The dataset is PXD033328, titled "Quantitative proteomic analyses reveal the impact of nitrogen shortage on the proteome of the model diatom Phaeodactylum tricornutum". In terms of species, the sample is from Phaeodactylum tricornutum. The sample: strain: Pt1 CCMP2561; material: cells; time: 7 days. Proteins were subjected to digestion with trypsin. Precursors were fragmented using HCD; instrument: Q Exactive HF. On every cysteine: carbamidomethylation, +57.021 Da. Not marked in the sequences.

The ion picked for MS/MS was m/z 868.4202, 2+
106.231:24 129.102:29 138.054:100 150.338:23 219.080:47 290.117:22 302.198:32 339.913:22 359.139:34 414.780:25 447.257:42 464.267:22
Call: AM(ox)ASVAWEADQIVNSK
Confidence: toss-up, 60%
Matched peaks: y(1)-H2O (129.10), b(2) (219.08), b(3) (290.12), b(4)-H2O (359.14), y(4) (447.26)